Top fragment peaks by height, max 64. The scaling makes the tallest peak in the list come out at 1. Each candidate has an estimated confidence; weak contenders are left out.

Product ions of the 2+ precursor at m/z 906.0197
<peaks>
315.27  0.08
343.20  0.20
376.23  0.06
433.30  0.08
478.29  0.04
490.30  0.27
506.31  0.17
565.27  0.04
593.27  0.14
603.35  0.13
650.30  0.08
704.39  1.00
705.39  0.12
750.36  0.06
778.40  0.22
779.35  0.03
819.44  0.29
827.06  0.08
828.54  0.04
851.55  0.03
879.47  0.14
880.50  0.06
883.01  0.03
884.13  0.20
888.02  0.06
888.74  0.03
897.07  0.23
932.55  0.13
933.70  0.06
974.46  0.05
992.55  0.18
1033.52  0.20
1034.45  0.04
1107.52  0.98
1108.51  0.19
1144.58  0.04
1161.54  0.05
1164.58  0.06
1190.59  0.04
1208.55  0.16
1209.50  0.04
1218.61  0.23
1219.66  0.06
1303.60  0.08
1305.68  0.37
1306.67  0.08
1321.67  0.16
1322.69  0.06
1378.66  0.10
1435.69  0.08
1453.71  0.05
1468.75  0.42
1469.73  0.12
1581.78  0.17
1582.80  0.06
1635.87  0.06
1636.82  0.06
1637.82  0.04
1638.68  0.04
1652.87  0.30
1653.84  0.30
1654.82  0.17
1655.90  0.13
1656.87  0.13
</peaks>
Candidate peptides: {"[TMT6plex]-LYSGQTLDTLGGK[TMT6plex]": 0.99}
PTMs: a TMT 6/10/11-plex tag on the N-terminus and a TMT 6/10/11-plex tag on K13
Theoretical neutral mass: 1810.0242 Da
Share of listed intensity explained: 78%
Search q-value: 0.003
Source protein: Transforming growth factor-beta-induced protein ig-h3 (Tgfbi, P82198)
Protein positions: 449-461
Organism: Mus musculus
Neutral mass: 1810.025 Da
Specificity: one end was not made by the enzyme
Residues the ladder does not order: none
Annotation: 376.23: y1 | 433.30: y2 | 490.30: y3 | 603.35: y4 | 704.39: y5 | 819.44: y6 | 932.55: y7 | 1033.52: y8 | 1161.54: y9 | 1218.61: y10 | 1305.68: y11 | 1468.75: y12 | 343.20: b1 | 506.31: b2 | 593.27: b3 | 650.30: b4 | 778.40: b5 | 879.47: b6 | 992.55: b7 | 1107.52: b8 | 1208.55: b9 | 1321.67: b10 | 1378.66: b11 | 1435.69: b12 | 1144.58: y9-NH3 | 974.46: b7-H2O | 1190.59: b9-H2O | 1303.60: b10-H2O | 315.27: a1 | 478.29: a2 | 565.27: a3 | 750.36: a5 | 897.07: precursor-H2O 2+ | 705.39: y5 13C | 779.35: b5 13C | 880.50: b6 13C | 933.70: y7 13C | 1034.45: y8 13C | 1108.51: b8 13C | 1209.50: b9 13C | 1219.66: y10 13C | 1306.67: y11 13C | 1322.69: b10 13C | 1469.73: y12 13C

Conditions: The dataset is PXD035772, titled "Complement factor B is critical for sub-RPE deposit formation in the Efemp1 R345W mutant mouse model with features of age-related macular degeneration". Sample organism: Mus musculus. The digesting enzyme was trypsin. The instrument was Orbitrap Fusion Lumos, and the fragmentation method was CID. Low-resolution MS/MS; allow 0.5 m/z on fragment masses.